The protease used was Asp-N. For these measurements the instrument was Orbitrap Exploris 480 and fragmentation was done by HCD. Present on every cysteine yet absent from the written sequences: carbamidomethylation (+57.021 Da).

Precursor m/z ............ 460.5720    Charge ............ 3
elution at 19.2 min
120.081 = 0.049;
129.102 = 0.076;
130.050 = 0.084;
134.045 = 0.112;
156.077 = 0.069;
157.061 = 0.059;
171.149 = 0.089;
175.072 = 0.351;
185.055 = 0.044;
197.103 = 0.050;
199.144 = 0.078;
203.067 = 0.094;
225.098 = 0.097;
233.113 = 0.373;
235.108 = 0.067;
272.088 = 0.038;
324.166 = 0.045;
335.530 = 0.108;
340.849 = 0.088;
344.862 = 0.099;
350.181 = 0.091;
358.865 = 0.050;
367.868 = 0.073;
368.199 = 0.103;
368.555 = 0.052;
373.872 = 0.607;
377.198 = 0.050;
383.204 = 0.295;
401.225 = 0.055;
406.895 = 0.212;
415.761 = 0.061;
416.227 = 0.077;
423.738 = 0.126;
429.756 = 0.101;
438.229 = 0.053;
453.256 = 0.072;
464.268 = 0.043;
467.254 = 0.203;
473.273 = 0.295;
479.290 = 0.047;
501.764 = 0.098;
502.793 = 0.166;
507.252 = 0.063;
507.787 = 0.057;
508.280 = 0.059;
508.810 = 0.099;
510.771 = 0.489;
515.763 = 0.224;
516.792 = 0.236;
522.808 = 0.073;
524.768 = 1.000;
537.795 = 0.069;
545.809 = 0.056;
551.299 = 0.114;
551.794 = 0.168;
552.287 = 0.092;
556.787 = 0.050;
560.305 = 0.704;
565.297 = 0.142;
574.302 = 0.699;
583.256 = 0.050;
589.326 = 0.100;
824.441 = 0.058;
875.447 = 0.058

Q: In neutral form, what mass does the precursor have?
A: The neutral mass is 1378.694 Da, from (m/z − 1.00728) × 3.

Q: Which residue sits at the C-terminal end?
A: Aspartate [D].

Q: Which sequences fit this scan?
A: DSSHRLKSHVVD
Confidence: very high, 99%
Lower-ranked matches: nothing close

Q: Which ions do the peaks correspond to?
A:
  134.045 y1 +D
  233.113 y2 +V
  545.809 y9²⁺
  589.326 y10²⁺ +S
  203.067 b2 +DS
  583.256 b5 +SHR
  824.441 b7 +LK
  524.768 b9²⁺ +SH
  574.302 b10²⁺ +V
  185.055 b2-H2O
  272.088 b3-H2O
  515.763 b9-H2O²⁺
  565.297 b10-H2O²⁺
  175.072 a2
  324.166 int SHV

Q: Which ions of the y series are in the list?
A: y1, y2, y9 and y10.

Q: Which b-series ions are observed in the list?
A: b2, b5, b7, b9 and b10.